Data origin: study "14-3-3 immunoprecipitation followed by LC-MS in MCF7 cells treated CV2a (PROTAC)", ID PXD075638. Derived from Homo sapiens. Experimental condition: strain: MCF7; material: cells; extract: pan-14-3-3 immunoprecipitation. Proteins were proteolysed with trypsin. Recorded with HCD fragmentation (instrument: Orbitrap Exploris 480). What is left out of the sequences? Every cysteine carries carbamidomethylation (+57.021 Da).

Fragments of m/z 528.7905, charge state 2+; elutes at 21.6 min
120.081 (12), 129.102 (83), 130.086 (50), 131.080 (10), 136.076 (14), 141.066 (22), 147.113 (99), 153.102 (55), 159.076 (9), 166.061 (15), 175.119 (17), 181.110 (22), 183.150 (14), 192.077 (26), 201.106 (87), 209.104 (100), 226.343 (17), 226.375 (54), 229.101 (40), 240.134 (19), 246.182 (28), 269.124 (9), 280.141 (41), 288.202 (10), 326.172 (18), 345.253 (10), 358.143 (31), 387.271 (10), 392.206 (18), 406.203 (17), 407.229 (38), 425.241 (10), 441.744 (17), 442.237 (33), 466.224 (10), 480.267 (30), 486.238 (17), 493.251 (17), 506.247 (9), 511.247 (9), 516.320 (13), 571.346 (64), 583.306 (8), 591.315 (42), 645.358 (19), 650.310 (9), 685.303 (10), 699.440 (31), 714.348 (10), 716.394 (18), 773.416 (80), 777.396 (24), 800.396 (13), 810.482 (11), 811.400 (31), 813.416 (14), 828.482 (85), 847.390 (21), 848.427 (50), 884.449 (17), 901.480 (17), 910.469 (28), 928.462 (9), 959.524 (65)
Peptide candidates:
  PMEKPEVVK	confident
Monoisotopic mass: 1055.5685 Da
Explained intensity: 45%
Backbone bonds with an ion: 7 of 8
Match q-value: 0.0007
From protein: Small ribosomal subunit protein uS19 (RPS15, P62841)
Protein positions: 69-77
Observed mass: 1055.566 Da
Termini: one end was not made by the enzyme
Order not shown by the fragments: P5-E6
Ions assigned:
129.10  y(1)-H2O
130.09  y(1)-NH3
147.11  y(1)
201.11  a(2)
229.10  b(2)
246.18  y(2)
326.17  internal PEV
345.25  y(3)
358.14  b(3)
406.20  b(7) 2+
425.24  internal PEVV
480.27  y(8) 2+
486.24  b(4)
571.35  y(5)
699.44  y(6)
811.40  b(7)
828.48  y(7)
910.47  b(8)
959.52  y(8)